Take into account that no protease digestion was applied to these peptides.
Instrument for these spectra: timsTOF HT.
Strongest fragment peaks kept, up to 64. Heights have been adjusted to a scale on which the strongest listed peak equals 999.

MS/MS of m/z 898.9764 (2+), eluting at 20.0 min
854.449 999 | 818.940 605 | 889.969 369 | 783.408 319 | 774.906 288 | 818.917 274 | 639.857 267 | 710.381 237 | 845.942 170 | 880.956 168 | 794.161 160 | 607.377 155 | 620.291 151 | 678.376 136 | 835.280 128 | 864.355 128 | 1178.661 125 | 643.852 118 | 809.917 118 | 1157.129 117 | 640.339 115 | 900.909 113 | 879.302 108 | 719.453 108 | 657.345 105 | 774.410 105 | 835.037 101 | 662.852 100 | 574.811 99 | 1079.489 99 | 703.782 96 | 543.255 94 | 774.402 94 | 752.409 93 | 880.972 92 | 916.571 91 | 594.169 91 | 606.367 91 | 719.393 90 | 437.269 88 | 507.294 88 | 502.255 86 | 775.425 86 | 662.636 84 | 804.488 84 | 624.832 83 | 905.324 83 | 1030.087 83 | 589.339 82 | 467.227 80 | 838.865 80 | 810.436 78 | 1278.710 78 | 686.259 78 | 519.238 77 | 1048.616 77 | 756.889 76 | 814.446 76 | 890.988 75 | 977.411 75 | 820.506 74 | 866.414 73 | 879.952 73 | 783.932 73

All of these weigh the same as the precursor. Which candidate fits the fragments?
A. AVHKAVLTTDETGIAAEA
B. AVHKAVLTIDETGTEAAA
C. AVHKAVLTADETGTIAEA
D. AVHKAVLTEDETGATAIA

B, AVHKAVLTIDETGTEAAA.

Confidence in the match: high
Assignments: b17 2+ (854.45), b16 2+ (818.94), prec-H2O 2+ (889.97), b15 2+ (783.41), b15-NH3 2+ (774.91), b12 2+ (639.86), b14-NH3 2+ (710.38), b17-NH3 2+ (845.94), y7 (620.29), y9 (864.36), b16-H2O 2+ (809.92), b7 (719.45), b15-H2O 2+ (774.41), b9-NH3 (916.57), b6 (606.37), b5 (507.29), b11 2+ (589.34), b12 (1278.71), y6 (519.24), b10 (1048.62), b8 (820.51)